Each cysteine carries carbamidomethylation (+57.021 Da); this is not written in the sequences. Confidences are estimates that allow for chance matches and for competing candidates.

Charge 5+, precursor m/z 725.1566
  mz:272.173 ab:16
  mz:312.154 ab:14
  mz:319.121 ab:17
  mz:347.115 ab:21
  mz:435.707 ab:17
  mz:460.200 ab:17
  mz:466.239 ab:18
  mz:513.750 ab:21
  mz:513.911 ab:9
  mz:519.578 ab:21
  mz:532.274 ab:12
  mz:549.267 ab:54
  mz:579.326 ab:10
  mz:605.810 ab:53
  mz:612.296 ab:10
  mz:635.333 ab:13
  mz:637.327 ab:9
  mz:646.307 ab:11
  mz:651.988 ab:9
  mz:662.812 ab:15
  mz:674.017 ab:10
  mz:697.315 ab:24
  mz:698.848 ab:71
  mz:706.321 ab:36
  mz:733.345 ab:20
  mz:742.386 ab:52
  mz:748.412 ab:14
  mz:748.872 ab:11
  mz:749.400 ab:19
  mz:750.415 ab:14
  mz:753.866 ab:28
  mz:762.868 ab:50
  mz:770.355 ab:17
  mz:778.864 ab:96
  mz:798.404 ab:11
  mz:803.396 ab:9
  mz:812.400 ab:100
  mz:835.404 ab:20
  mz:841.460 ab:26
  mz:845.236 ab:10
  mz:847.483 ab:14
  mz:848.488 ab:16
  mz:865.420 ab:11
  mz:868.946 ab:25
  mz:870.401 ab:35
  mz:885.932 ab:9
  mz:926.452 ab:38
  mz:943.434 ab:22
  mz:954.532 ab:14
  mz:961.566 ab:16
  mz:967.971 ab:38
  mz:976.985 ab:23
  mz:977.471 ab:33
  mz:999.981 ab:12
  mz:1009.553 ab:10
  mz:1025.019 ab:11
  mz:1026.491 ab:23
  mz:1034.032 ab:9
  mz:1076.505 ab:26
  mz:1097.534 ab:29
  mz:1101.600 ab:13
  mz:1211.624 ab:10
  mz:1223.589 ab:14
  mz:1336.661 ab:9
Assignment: KTDDGQITEHAQSLVLDTLCWLAGVHSNGPGSSK
P(correct): 0.99
Could also be: none close
PTMs: only the fixed ones
Chemical formula: C154H245N45O54S
Calculated mass: 3620.7529 Da
Backbone bonds with an ion: 17 of 33
Species: Homo sapiens
Observed mass: 3620.747 Da
Order not fixed by the main ion series: K1-D4, G5-Q12, G24-V25, G29-K34
Peak assignments: 319.12: internal CW-CO | 347.12: internal CW | 435.71: y9++ | 460.20: b4 | 466.24: y14+++ | 513.75: y11++ | 519.58: y15+++ | 532.27: y6 | 549.27: y12++ | 605.81: y13++ | 646.31: y7 | 662.81: b12++ | 697.32: b13-H2O++ | 698.85: y14++ | 706.32: b13++ | 733.35: y8 | 753.87: b14-H2O++ | 762.87: b14++ | 770.36: y15-NH3++ | 778.86: y15++ | 803.40: b15-H2O++ | 812.40: b15++ | 835.40: y16++ | 868.95: b16++ | 870.40: y9 | 885.93: y17++ | 926.45: b17++ | 943.43: y18++ | 967.97: b18-H2O++ | 976.99: b18++ | 977.47: b18++ iso1 | 999.98: y19++ | 1025.02: b19-NH3++ | 1026.49: y11 | 1097.53: y12

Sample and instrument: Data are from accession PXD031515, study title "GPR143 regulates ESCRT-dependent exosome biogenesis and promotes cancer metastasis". This sample is of Homo sapiens origin. The instrument was Q Exactive.